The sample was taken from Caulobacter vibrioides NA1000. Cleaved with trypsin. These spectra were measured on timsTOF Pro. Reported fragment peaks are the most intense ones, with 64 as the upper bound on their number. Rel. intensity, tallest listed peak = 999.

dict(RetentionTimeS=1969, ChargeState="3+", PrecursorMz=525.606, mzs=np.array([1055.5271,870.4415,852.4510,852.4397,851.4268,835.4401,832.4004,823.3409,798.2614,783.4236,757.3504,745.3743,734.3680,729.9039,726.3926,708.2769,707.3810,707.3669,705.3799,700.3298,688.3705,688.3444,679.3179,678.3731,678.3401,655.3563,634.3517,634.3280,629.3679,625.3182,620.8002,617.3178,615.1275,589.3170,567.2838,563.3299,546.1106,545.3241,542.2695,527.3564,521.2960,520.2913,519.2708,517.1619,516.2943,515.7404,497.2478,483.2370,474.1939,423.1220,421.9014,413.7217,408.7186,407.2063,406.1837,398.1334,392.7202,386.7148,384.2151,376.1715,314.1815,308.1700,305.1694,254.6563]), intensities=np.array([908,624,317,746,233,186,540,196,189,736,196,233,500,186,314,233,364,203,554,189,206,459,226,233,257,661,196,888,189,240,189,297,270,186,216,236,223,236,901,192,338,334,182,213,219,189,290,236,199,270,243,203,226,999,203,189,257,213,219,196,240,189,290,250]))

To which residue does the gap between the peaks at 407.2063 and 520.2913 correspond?
The gap is 113.0850, which matches leucine or isoleucine (L/I), residue mass 113.0841.

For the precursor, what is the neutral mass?
First m/z − 1.00728, then × 3: 1573.796 Da.

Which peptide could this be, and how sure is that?
YGLHAIAGSANIMTR, 99%

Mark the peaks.
407.2063 -> y3, 520.2913 -> y4, 634.3280 -> y5, 705.3799 -> y6, 542.2695 -> b5, 655.3563 -> b6, 726.3926 -> b7, 783.4236 -> b8, 870.4415 -> b9, 1055.5271 -> b11, 617.3178 -> y5-NH3, 688.3444 -> y6-NH3, 832.4004 -> y8-NH3, 852.4397 -> b9-H2O, 519.2708 -> b11-H2O++, 308.1700 -> internal-GLH

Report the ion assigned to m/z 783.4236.
m/z 783.4236 is identified as b8, representing the first 8 residues (YGLHAIAG), charge 1+.

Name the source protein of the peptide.
TonB-dependent receptor (CCNA_01859, A0A0H3C8C8), residues 155 to 169.

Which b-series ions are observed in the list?
b5, b6, b7, b8, b9 and b11.